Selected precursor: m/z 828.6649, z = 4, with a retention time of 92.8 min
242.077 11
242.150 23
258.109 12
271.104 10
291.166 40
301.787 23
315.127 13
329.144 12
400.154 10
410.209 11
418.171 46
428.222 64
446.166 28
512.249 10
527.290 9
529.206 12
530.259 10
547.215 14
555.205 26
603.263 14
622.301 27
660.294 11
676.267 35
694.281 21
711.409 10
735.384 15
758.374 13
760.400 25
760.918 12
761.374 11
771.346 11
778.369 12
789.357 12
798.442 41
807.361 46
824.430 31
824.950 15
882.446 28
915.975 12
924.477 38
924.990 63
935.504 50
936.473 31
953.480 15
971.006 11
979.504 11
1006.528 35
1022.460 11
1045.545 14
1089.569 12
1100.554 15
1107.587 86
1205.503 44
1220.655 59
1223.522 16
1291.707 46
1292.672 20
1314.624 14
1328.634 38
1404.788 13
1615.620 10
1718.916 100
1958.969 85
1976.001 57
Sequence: N(+0.98)SGWTFLQSNSLQEAQDLALTAHSLAVHSGK
P(correct): 95%
PTMs: deamidation on N1 | Chemical formula: C144H223N41O49 | Calculated monoisotopic mass: 3310.6218 Da | Precursor error: +2.6 ppm | Bonds covered: 22 of 30 | Organism: Sordaria macrospora | Stretches of unproven order: N1-W4, Q8-S9, N10-S11, L25-A26, S29-K31
Marked peaks: y17 = 1718.916, y11 = 1107.587, y19-NH3 = 1958.969, y4 = 428.222, y12 = 1220.655, y19 = 1976.001, y9 = 935.504, a4 = 418.171, b7 = 807.361, y13 = 1291.707, b11-H2O = 1205.503, y8 = 798.442, y3 = 291.166, y18++ = 924.477, y10 = 1006.528, b6-H2O = 676.267, y16++ = 824.430, b4 = 446.166, y15++ = 760.400, int LQ = 242.150, b6 = 694.281, b11 = 1223.522, b5 = 547.215, int AQD = 315.127, y14 = 1404.788, int QE = 258.109, y18-NH3++ = 915.975, b5-H2O = 529.206, y11-H2O = 1089.569, b7-H2O = 789.357, int QEA = 329.144, y4-H2O = 410.209, b3-H2O = 242.077, b9 = 1022.460, y19-H2O++ = 979.504, y7 = 711.409, y5 = 527.290

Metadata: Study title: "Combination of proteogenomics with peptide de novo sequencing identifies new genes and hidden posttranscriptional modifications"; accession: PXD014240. Sample: Sordaria macrospora. Conditions of this sample: strain: R19027 (wild type); genotype: wild type; genome: PRJNA391581; material: mycelium; time: 7 days; medium: BMM liquid medium; method: trypsin digestion, pH 8. The peptides come from proteins digested with trypsin.